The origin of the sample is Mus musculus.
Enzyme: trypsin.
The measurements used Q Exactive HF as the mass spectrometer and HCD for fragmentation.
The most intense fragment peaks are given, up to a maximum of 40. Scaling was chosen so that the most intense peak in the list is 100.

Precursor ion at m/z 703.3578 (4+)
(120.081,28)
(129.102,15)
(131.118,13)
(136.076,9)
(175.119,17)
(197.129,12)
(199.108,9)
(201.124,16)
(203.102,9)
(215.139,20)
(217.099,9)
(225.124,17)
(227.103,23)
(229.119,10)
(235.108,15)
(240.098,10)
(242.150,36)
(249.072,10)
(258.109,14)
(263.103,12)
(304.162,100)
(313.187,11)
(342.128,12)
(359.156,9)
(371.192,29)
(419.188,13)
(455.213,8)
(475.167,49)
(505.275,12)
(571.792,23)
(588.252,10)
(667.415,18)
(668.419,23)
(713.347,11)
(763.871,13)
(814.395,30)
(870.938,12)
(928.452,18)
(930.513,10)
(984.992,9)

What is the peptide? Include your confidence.
IQEITEQLDITTSEYEKEKLN(deam)ER (0.90)

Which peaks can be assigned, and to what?
175.12 -> y1; 304.16 -> y2; 419.19 -> y3; 713.35 -> y11²⁺; 763.87 -> y12²⁺; 814.40 -> y13²⁺; 870.94 -> y14²⁺; 928.45 -> y15²⁺; 984.99 -> y16²⁺; 242.15 -> b2; 371.19 -> b3; 225.12 -> b2-NH3; 197.13 -> int(IT-H2O); 201.12 -> int(LD-CO); 203.10 -> int(TT); 215.14 -> int(IT); 229.12 -> int(LD); 240.10 -> int(QE-H2O); 258.11 -> int(QE); 359.16 -> int(TEQ); 136.08 -> imm Y

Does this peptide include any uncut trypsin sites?
missed=2; after K17 and K19.

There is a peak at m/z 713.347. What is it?
The m/z 713.347 peak is y11²⁺, meaning the last 11 residues (SEYEKEKLNER), charge 2+.

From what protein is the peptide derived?
60 kDa heat shock protein, mitochondrial (Hspd1, P63038), residues 371 to 393.

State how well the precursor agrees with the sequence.
The calculated m/z equals 703.3540; accordingly, the error equals +5.4 ppm.